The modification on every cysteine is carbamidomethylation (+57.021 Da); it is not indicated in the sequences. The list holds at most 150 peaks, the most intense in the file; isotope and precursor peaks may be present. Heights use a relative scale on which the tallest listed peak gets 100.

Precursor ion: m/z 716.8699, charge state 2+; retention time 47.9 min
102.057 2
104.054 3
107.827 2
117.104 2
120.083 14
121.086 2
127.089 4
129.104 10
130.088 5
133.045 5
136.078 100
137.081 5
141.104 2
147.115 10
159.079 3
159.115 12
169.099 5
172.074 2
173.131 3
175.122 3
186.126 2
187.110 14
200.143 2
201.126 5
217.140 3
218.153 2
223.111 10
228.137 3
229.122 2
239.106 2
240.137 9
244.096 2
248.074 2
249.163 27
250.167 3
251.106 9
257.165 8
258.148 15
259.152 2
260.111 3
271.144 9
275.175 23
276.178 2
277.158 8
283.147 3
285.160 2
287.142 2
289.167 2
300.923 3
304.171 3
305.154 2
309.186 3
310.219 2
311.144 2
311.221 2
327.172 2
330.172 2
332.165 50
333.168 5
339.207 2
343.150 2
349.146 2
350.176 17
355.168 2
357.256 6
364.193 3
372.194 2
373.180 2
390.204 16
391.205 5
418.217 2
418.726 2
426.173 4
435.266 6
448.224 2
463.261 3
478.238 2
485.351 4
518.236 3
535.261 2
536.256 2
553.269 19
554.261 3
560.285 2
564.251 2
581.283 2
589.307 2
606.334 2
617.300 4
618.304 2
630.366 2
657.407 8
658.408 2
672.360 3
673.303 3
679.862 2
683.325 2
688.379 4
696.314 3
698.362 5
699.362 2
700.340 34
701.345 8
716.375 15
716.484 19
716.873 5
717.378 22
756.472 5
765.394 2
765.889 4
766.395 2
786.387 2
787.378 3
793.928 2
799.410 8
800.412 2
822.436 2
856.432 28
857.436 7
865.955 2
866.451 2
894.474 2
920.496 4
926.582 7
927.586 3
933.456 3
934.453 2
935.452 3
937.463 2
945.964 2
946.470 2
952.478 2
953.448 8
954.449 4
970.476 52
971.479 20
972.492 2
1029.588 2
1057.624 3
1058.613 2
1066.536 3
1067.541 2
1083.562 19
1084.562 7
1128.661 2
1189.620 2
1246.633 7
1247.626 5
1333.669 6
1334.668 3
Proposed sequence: VSYINGVFYDQK [99%]
PTMs: none
Molecular formula: C67H97N15O20
Precursor error: +15.2 ppm
Intensity explained: 71%
Source protein: Lipoteichoic acid synthase (ltaSB, A0A1D2LX46)
Species: Brochothrix thermosphacta
Residues whose order the peaks leave open: none
Peak assignments: 136.078: Y immonium, 970.476: y8, 332.165: b3-H2O, 700.340: y5, 856.432: y7, 249.163: internal-YI-CO, 275.175: y2, 971.479: y8 M+1, 553.269: y4, 1083.562: y9, 350.176: b3, 390.204: y3, 258.148: y2-NH3, 187.110: b2, 120.083: F immonium, 159.115: a2, 129.104: y1-H2O, 147.115: y1, 223.111: internal-SY-CO, 251.106: internal-SY, 271.144: internal-NGV, 701.345: y5 M+1, 257.165: y2-H2O, 277.158: internal-YI, 953.448: y8-NH3, 799.410: y6, 1084.562: y9 M+1, 1246.633: y10, 857.436: y7 M+1, 435.266: a4, 1333.669: y11, 391.205: internal-YIN, 1247.626: y10 M+1, 169.099: b2-H2O, 333.168: b3-H2O M+1, 130.088: y1-NH3, 716.873: parent²⁺, 137.081: Y immonium M+1, 617.300: b6-NH3, 954.449: y8-NH3 M+1, 426.173: internal-FYD, 228.137: internal-IN, 1334.668: y11 M+1, 283.147: internal-FY-CO, 304.171: internal-GVF, 1066.536: y9-NH3, 463.261: b4, 364.193: internal-SYI, 250.167: internal-YI-CO M+1, 373.180: y3-NH3, 418.217: internal-NGVF, 560.285: b5-NH3, 800.412: y6 M+1, 285.160: internal-ING, 244.096: internal-DQ, 276.178: y2 M+1, 1067.541: y9-NH3 M+1, 311.144: internal-FY, 200.143: internal-IN-CO, 259.152: y2-NH3 M+1, 372.194: y3-H2O, 121.086: F immonium M+1, 478.238: internal-SYIN, 535.261: y4-H2O, 618.304: b6-NH3 M+1, 172.074: internal-NG, 448.224: internal-YING
Further peaks fit a co-eluting peptide: MICGQTILIDGGR, 2+, precursor 717.38. Ions: 175.122: y1, 289.167: y3, 630.366: y6, 1029.588: y10, 1189.620: y11

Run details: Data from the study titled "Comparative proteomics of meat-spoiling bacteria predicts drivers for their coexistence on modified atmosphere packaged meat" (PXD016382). Sample conditions: material: bacterial cells; medium: meat simulation medium; time: exponential growth phase. The digestion used trypsin. Instrument: Q Exactive HF-X, HCD.